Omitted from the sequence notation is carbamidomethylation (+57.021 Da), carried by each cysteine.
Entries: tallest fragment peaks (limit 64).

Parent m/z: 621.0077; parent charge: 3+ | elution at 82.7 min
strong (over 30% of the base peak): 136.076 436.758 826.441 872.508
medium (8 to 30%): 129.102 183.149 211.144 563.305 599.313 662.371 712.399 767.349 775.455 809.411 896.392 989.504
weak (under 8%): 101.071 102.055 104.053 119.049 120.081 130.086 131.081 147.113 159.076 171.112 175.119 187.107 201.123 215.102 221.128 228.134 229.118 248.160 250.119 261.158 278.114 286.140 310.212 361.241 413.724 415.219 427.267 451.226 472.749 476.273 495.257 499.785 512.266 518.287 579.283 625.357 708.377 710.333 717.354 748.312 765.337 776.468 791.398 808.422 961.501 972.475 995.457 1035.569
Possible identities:
1. KAGGLGDLNYPLVSDLTK, very strong, 99%
Modified residues: none; Calculated mass: 1859.9993 Da; Mass error: +1.1 ppm; Intensity explained: 80%; Cleavages seen: 12 of 17; Neutral mass: 1860.001 Da; Order not shown by the fragments: K1-L5, G6-D7
Annotation:
136.076,immonium Y
872.508,y8
826.441,b9
436.758,y8(2+)
662.371,y6
775.455,y7
599.313,b7
183.149,internal-PL-CO
563.305,y5
211.144,internal-PL
989.504,b10
712.399,b8
129.102,y1-H2O
809.411,b9-NH3
147.113,y1
361.241,y3
228.134,internal-LN
972.475,b10-NH3
201.123,internal-DL-CO
1035.569,y9
248.160,y2
120.081,b3-H2O(2+)
495.257,b10(2+)
625.357,internal-PLVSDL
476.273,y4
427.267,b5
518.287,y9(2+)
310.212,internal-PLV
250.119,internal-NY-CO
187.107,internal-VS
413.724,b9(2+)
130.086,y1-NH3
229.118,internal-DL
808.422,b9-H2O
286.140,internal-LGD
278.114,internal-NY
171.112,internal-GL
415.219,internal-LVSD

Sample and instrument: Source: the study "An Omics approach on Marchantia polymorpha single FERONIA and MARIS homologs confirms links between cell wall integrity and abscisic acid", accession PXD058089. Source organism: Marchantia polymorpha. Experimental condition: run type: fraction series; material: thallus with rhizoids; pooled conditions: Tak-1, Tak-2, Mpfer-1, Mpmri-1; extract: strong cation exchange fractionation; fraction: SCX fraction 7. Protease for the digest: trypsin. Instrument: Q Exactive Plus, HCD.